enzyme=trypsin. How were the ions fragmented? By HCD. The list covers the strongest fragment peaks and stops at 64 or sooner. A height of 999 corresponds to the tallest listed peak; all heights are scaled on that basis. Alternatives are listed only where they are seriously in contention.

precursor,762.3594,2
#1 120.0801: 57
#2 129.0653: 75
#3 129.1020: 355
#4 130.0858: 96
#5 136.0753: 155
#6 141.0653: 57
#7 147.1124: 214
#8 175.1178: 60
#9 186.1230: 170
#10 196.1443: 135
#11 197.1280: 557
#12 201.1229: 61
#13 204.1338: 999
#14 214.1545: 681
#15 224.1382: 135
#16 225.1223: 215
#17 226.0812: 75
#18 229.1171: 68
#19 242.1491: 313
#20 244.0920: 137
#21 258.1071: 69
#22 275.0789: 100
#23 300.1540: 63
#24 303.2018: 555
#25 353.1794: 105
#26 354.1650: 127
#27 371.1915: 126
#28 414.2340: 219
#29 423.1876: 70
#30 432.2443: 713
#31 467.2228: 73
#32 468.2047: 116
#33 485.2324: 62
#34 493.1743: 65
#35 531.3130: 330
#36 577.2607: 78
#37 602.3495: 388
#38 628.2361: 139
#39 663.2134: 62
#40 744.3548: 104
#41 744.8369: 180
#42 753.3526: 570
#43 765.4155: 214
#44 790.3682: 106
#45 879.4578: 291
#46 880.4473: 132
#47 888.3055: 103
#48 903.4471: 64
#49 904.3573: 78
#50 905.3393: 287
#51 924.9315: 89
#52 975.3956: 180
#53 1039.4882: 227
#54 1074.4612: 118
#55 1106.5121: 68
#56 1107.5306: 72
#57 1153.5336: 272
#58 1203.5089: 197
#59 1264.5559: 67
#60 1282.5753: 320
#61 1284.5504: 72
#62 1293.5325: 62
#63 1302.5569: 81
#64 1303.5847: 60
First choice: QLENC[+57.0215]NYAVEVGK
Chance of being right: 0.99
Elemental formula: C64H102N18O23S | Precursor mass error: -2.9 ppm | Cleavages seen: 11 of 12 | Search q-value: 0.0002 | Measured neutral mass: 1522.704 Da
Annotated peaks: 204.1338 y(2) | 432.2443 y(4) | 214.1545 a(2) | 753.3526 prec-H2O++ | 303.2018 y(3) | 602.3495 y(6) | 129.1020 y(1)-H2O | 531.3130 y(5) | 1282.5753 y(11) | 242.1491 b(2) | 879.4578 y(8) | 905.3393 b(7)-NH3 | 1153.5336 y(10) | 1039.4882 y(9) | 414.2340 y(4)-H2O | 225.1223 b(2)-NH3 | 147.1124 y(1) | 765.4155 y(7) | 1203.5089 b(10)-H2O | 975.3956 b(8)-H2O | 186.1230 y(2)-H2O | 136.0753 immonium Y | 628.2361 b(5)-NH3 | 244.0920 int(EN) | 224.1382 b(2)-H2O | 354.1650 b(3)-NH3 | 371.1915 b(3) | 1074.4612 b(9)-H2O | 468.2047 b(4)-NH3 | 353.1794 b(3)-H2O | 275.0789 int(NC[+57.0215]) | 130.0858 y(1)-NH3 | 904.3573 b(7)-H2O | 226.0812 int(EN-H2O) | 467.2228 b(4)-H2O | 229.1171 int(VE) | 1264.5559 y(11)-H2O | 300.1540 int(AVE) | 485.2324 b(4) | 201.1229 int(VE-CO)